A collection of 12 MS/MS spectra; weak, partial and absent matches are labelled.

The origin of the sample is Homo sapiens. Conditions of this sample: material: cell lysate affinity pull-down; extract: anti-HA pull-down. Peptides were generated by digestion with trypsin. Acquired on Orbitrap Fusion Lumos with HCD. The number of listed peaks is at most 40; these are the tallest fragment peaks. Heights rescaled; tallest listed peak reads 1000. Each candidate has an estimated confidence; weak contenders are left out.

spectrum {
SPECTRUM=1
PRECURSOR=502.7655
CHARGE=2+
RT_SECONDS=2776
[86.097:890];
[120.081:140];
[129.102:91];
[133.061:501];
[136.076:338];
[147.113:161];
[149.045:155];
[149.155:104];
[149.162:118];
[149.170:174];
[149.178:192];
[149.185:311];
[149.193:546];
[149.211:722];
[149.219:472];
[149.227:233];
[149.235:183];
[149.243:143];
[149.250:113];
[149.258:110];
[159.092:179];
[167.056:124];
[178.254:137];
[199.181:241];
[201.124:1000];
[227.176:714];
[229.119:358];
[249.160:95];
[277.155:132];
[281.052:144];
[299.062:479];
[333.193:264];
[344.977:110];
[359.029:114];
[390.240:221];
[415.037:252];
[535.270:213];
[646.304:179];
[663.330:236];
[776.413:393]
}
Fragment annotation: y1 at 147.113 | y2 at 333.193 | y4 at 535.270 | y5 at 663.330 | y6 at 776.413 | b2 at 229.119 | y1-H2O at 129.102 | y5-NH3 at 646.304 | a2 at 201.124 | imm L/I at 86.097 | imm W at 159.092
Ranked matches:
  DLLQAMWK - 0.99
Molecular formula: C46H73N11O12S
Source protein: Unconventional myosin-Ia (MYO1A, Q9UBC5)
Protein positions: 530-537

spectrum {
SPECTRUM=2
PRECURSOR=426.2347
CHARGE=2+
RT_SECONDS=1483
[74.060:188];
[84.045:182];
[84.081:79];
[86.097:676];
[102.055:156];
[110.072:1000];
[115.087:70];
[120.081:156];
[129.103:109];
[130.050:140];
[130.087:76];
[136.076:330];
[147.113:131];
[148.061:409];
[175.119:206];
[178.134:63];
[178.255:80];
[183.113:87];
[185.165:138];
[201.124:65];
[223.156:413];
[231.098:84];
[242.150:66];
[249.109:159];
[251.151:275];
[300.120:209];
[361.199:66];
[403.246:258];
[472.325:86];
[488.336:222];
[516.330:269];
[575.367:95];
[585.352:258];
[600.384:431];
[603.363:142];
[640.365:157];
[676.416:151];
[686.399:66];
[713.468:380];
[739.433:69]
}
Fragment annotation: y1 at 148.061 | y2 at 249.109 | b3 at 403.246 | b4 at 516.330 | b5 at 603.363 | y1-H2O at 130.050 | y2-H2O at 231.098 | b5-H2O at 585.352 | b6-H2O at 686.399 | a4 at 488.336 | a5 at 575.367 | imm T at 74.060 | imm E-H2O at 84.045 | imm L/I at 86.097 | imm E at 102.055 | imm F at 120.081
Ranked matches:
  RVFLSTE - 0.99
Molecular formula: C38H62N10O12
Source protein: U3 small nucleolar ribonucleoprotein protein IMP4 (IMP4, Q96G21)
Protein positions: 285-291

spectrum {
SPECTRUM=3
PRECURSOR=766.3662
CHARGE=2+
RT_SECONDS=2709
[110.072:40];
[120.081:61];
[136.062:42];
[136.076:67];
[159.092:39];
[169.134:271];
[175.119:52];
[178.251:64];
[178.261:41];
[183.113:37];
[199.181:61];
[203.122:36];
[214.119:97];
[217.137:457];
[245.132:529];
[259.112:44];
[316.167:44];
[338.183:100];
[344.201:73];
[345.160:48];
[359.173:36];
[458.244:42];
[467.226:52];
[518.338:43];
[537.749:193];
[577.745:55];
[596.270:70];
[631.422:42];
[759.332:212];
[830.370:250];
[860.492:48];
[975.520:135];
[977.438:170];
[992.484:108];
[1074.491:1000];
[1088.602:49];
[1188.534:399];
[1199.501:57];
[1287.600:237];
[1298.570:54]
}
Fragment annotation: y1 at 175.119 | y2 at 338.183 | y3 at 467.226 | y4 at 596.270 | y5 at 759.332 | y6 at 830.370 | y7 at 977.438 | y8 at 1074.491 | y8^2 at 537.749 | y9 at 1188.534 | y10 at 1287.600 | b2 at 245.132 | b3 at 344.201 | b4 at 458.244 | a2 at 217.137 | int VN at 214.119 | int PFA at 316.167 | int MVN at 345.160 | int NPF at 359.173 | imm F at 120.081 | imm Y at 136.076
Ranked matches:
  LMVNPFAYEEYR - 0.99
Molecular formula: C71H102N16O20S
Source protein: Nucleolar protein 10 (NOL10, Q9BSC4)
Protein positions: 414-425

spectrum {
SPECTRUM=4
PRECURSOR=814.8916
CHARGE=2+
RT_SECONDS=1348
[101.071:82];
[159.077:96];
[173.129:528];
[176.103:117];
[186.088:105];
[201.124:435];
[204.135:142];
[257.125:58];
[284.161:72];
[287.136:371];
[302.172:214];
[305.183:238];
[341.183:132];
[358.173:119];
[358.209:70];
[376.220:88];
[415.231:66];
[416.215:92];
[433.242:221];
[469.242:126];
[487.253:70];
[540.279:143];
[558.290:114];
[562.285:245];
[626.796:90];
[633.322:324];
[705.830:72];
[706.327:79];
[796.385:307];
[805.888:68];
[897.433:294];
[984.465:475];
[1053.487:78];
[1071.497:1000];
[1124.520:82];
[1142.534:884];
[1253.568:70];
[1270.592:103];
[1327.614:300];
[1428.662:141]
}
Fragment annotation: y2 at 204.135 | y3 at 305.183 | y4 at 433.242 | y5 at 562.285 | y6 at 633.322 | y7 at 796.385 | y8 at 897.433 | y9 at 984.465 | y10 at 1071.497 | y11 at 1142.534 | y12 at 1270.592 | y13 at 1327.614 | y14 at 1428.662 | b2 at 201.124 | b3 at 302.172 | b5 at 487.253 | b6 at 558.290 | y4-H2O at 415.231 | y4-NH3 at 416.215 | y10-H2O at 1053.487 | y11-H2O at 1124.520 | y12-NH3 at 1253.568 | y12-H2O^2 at 626.796 | y14-H2O^2 at 705.830 | y14-NH3^2 at 706.327 | b3-H2O at 284.161 | b4-H2O at 341.183 | b5-H2O at 469.242 | b6-H2O at 540.279 | a2 at 173.129 | precursor-H2O^2 at 805.888 | int TG at 159.077 | int GQ at 186.088 | int GQA at 257.125 | int TGQ at 287.136 | int TGQA at 358.173 | imm Q at 101.071
Ranked matches:
  SLTGQASSTYAEQTGK - 0.99
Molecular formula: C67H109N19O28
Source protein: Acyl-CoA dehydrogenase family member 10 (ACAD10, Q6JQN1)
Protein positions: 569-584

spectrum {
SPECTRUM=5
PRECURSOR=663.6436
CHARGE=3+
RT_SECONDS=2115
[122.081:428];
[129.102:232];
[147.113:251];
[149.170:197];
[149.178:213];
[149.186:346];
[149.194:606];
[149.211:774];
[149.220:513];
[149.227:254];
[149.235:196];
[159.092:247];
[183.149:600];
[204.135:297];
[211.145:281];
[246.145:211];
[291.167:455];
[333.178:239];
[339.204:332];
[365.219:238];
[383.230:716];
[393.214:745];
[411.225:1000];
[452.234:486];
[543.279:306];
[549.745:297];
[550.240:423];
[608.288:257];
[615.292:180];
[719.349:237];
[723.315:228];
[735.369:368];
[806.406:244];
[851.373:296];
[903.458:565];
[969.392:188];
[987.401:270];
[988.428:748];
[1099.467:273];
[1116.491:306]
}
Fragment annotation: y1 at 147.113 | y6 at 735.369 | y7 at 806.406 | y8 at 903.458 | y8^2 at 452.234 | b9 at 987.401 | y1-H2O at 129.102 | y14-H2O^2 at 719.349 | b9-H2O at 969.392 | imm W at 159.092
Ranked matches:
  EEFQHAMGGVPAWAETTK - 0.90
Molecular formula: C88H129N23O28S
Source protein: U3 small nucleolar RNA-associated protein 18 homolog (UTP18, Q9Y5J1)
Protein positions: 184-201

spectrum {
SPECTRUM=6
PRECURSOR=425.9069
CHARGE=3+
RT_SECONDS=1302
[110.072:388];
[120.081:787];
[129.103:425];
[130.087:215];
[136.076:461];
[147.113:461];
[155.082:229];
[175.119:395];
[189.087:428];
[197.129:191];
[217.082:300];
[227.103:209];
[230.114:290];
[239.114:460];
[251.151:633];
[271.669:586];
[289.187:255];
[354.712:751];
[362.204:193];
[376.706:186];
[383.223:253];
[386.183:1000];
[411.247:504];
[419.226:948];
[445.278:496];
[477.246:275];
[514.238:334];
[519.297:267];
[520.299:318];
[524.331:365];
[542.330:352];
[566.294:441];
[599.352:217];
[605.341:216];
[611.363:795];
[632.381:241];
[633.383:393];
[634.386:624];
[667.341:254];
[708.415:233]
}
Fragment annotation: y1 at 147.113 | y3 at 289.187 | y5 at 445.278 | y6 at 542.330 | y6^2 at 271.669 | y7 at 599.352 | b2 at 251.151 | b4 at 477.246 | y1-H2O at 129.103 | y1-NH3 at 130.087 | imm H at 110.072
Ranked matches:
  LHPELSGPGVAAK - 0.99
Molecular formula: C57H94N16O17
Source protein: Zinc finger protein 787 (ZNF787, Q6DD87)
Protein positions: 199-211

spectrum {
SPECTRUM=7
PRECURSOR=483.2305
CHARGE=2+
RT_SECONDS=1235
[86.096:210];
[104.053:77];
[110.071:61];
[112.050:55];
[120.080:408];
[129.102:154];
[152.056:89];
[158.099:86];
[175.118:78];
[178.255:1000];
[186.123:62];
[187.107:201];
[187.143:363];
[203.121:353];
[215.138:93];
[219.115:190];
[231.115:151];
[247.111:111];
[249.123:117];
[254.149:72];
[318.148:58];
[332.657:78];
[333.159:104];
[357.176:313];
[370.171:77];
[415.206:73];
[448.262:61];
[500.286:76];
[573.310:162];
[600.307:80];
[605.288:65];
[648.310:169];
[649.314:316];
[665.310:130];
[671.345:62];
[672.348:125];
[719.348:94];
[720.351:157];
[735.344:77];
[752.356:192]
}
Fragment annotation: y1 at 175.118 | y6 at 648.310 | y7 at 719.348 | b2 at 247.111 | b3 at 318.148 | b3-CH4SO at 254.149 | a2 at 219.115 | imm M at 104.053
Ranked matches:
  M(ox)VAPSMASR - 0.85
  other - 0.15
Molecular formula: C38H68N12O13S2
Source protein: Acyl-CoA dehydrogenase family member 10 (ACAD10, Q6JQN1)
Protein positions: 998-1006

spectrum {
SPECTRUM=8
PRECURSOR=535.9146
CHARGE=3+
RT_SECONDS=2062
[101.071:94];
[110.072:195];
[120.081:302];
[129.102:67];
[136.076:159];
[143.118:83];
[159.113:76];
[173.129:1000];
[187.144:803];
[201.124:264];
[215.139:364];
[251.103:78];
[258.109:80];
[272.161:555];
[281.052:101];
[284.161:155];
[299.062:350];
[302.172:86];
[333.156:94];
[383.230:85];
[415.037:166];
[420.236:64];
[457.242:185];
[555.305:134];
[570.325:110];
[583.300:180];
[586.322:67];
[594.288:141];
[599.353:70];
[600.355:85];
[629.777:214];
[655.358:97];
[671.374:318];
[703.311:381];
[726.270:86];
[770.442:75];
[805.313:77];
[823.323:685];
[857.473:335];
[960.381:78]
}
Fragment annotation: y7 at 726.270 | y8 at 823.323 | y9 at 960.381 | y12^2 at 629.777 | y13^2 at 703.311 | b2 at 201.124 | y8-H2O at 805.313 | a2 at 173.129 | int FGQ at 333.156 | imm Q at 101.071 | imm H at 110.072 | imm F at 120.081
Ranked matches:
  SLFGQLHPPDEGHGD - 0.90
Molecular formula: C70H100N20O24
Source protein: Protein AATF (AATF, Q9NY61)
Protein positions: 546-560

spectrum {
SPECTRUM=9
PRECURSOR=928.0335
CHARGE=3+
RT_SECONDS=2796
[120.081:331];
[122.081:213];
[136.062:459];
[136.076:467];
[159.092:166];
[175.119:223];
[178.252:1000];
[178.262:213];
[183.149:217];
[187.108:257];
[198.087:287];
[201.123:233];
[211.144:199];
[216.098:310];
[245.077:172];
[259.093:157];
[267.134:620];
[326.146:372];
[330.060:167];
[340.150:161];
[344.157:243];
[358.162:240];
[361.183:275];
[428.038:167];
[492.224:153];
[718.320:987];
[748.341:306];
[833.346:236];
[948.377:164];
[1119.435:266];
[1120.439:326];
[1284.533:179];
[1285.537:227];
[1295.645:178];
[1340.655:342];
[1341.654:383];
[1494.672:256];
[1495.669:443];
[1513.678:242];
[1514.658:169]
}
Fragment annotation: y1 at 175.119 | y3 at 361.183 | y4 at 492.224 | y6 at 718.320 | y7 at 833.346 | y8 at 948.377 | y10 at 1119.435 | b2 at 245.077 | b3 at 358.162 | y3-NH3 at 344.157 | b3-H2O at 340.150 | y10 isotope at 1120.439
Ranked matches:
  EDLEDLEEEEVSDMGNDDPEMGER - 0.90
Molecular formula: C109H168N28O53S2
Source protein: U3 small nucleolar ribonucleoprotein protein MPP10 (MPHOSPH10, O00566)
Protein positions: 128-151

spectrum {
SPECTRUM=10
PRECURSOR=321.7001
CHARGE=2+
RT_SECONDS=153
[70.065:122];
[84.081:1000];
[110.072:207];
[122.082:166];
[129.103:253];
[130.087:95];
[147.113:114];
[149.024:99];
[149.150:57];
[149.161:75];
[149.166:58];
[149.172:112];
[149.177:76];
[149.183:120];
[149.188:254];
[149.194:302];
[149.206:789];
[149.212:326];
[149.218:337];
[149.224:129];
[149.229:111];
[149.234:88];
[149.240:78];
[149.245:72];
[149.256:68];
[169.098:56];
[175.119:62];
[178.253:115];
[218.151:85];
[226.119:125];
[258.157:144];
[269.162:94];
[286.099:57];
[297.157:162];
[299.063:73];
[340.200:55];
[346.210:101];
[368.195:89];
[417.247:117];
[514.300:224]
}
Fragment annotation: y1 at 147.113 | y2 at 218.151 | y4 at 346.210 | y5 at 417.247 | y6 at 514.300 | y1-H2O at 129.103 | y1-NH3 at 130.087 | b4-NH3^2 at 169.098 | imm P at 70.065 | imm K-NH3 at 84.081
Ranked matches:
  KPAGAAK - 0.70
  PAGAAKK - 0.20
The fragments do not clearly separate these candidates.

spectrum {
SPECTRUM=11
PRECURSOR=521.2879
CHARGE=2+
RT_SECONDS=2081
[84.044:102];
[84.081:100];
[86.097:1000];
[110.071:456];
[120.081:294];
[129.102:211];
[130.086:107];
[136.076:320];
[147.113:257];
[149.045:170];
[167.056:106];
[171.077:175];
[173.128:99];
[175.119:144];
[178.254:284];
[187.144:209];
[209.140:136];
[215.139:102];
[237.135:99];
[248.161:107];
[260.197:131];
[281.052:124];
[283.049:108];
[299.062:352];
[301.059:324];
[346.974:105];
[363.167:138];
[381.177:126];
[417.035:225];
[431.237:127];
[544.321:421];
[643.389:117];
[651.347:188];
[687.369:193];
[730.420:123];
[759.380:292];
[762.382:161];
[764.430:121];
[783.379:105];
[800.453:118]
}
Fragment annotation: y1 at 175.119 | y3 at 431.237 | y4 at 544.321 | y5 at 643.389 | y6 at 730.420 | b4-H2O at 381.177 | a1 at 84.044 | imm L/I at 86.097
Ranked matches:
  (pyro)-QVTSVLQQR - 0.99
Molecular formula: C44H76N14O15
Source protein: Nostrin (NOSTRIN, Q8IVI9)
Protein positions: 30-38

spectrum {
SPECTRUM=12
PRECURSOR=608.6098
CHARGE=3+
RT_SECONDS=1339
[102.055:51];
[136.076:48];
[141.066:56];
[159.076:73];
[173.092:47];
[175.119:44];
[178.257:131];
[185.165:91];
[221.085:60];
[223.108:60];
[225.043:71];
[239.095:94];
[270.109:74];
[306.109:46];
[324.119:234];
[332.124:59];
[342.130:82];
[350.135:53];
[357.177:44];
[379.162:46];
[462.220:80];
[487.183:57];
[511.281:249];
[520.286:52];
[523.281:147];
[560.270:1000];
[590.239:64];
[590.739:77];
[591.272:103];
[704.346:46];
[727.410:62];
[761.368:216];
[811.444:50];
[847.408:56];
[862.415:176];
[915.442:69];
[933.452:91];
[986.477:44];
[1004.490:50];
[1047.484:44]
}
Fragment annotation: y4 at 462.220 | y6 at 704.346 | y7 at 761.368 | y8 at 862.415 | y9 at 933.452 | y10 at 1004.490 | b2 at 159.076 | b7 at 590.239 | y9-H2O at 915.442 | y10-H2O at 986.477 | b2-H2O at 141.066 | b3-H2O at 270.109 | int GLEG at 357.177 | imm E at 102.055
Ranked matches:
  GTEASSGTEAATGLEGEEK - 0.99
Molecular formula: C72H118N20O35
Source protein: pre-rRNA 2'-O-ribose RNA methyltransferase FTSJ3 (FTSJ3, Q8IY81)
Protein positions: 594-612